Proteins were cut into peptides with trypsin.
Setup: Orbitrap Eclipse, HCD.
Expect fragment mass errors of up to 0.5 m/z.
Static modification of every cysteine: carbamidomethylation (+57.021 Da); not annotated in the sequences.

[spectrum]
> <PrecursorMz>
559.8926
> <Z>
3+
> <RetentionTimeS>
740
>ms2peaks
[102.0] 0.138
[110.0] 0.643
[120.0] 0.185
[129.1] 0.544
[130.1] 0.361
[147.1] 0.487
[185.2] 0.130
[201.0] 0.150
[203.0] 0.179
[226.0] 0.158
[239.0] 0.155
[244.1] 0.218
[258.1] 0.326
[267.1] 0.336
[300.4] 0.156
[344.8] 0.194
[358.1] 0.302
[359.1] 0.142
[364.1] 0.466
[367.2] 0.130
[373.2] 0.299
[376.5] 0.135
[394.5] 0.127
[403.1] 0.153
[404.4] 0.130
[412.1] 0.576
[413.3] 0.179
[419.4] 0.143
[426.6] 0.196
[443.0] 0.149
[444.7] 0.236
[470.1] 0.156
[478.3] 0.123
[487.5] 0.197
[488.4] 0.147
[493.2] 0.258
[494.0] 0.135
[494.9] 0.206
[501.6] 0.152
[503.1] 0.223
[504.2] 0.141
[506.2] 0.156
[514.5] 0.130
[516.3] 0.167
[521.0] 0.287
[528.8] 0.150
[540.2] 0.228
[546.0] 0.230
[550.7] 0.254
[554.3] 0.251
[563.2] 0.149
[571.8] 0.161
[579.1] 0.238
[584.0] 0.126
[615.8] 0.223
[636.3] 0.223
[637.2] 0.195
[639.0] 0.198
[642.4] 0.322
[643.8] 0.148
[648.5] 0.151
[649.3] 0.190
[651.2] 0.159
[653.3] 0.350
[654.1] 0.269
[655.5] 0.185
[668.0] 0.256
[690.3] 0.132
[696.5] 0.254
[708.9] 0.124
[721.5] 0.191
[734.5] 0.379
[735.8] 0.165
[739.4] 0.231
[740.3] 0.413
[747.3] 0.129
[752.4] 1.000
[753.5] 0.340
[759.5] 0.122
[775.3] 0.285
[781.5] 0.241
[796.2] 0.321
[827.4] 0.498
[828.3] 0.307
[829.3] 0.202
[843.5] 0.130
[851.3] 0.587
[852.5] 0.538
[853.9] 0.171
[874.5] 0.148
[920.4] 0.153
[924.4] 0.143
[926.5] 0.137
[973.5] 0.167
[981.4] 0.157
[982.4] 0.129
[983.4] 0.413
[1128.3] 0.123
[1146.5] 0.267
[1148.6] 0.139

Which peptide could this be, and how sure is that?
1. SSGYHYGVSSCEGCK - almost certain

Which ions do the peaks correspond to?
147.1 [y1], 364.1 [y3], 493.2 [y4], 653.3 [y5], 740.3 [y6], 827.4 [y7], 926.5 [y8], 983.4 [y9], 1146.5 [y10], 642.4 [y11 2+], 752.4 [y13 2+], 796.2 [y14 2+], 851.3 [b8], 129.1 [y1-H2O], 920.4 [b9-H2O], 110.0 [Imm-H], 828.3 [y7 13C]

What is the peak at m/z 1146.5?
Ion: y10. m/z: 1146.5. Corresponds to the last 10 residues (YGVSSCEGCK), charge 1+.

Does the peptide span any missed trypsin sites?
The peptide contains none.

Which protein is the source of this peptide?
Retinoic acid receptor gamma (RARG, P13631), residues 97 to 111.

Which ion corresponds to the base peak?
The peak at m/z 752.4 comes from y13 2+, that is, the last 13 residues (GYHYGVSSCEGCK), charge 2+.